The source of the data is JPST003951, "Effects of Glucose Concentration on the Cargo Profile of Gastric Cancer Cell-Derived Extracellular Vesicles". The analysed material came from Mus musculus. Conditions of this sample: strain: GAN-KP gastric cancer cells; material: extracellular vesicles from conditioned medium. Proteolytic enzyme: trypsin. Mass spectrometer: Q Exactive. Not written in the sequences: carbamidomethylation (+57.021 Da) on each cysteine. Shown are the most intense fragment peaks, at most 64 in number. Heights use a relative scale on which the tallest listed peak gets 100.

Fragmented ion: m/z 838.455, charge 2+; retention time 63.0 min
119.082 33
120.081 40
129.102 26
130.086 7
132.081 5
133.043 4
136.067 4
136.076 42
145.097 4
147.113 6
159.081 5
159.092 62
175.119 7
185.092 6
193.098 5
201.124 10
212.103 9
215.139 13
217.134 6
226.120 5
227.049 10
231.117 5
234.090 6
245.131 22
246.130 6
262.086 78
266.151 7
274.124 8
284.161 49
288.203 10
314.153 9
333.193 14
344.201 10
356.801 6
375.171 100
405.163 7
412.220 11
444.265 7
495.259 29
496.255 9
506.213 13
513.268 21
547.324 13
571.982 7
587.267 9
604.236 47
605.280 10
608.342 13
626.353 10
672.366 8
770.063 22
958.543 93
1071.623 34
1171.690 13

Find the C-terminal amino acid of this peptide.
Lysine (K).

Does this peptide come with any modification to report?
None to report.

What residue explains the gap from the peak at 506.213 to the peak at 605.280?
The separation is 99.067, consistent with valine (V) at residue mass 99.068.

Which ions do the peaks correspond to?
| m/z | ion |
|---|---|
| 129.102 | y1-H2O |
| 130.086 | y1-NH3 |
| 133.043 | C(cam) immonium |
| 147.113 | y1 |
| 159.092 | W immonium |
| 185.092 | internal PS |
| 215.139 | internal TI |
| 231.117 | internal MV |
| 234.090 | a2 |
| 245.131 | internal LM |
| 246.130 | internal CL-CO |
| 262.086 | b2 |
| 266.151 | internal PSV-H2O |
| 274.124 | internal CL |
| 284.161 | internal PSV |
| 333.193 | y2 |
| 344.201 | internal LMV |
| 375.171 | b3 |
| 405.163 | internal CLM |
| 412.220 | internal PSVQ |
| 506.213 | b4 |
| 513.268 | internal PSVQT |
| 547.324 | y4 |
| 587.267 | b5-H2O |
| 605.280 | b5 |
| 626.353 | internal PSVQTI |
| 958.543 | y8 |
| 1071.623 | y9 |

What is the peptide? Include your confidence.
TCLMVLPSVQTIWK (confident)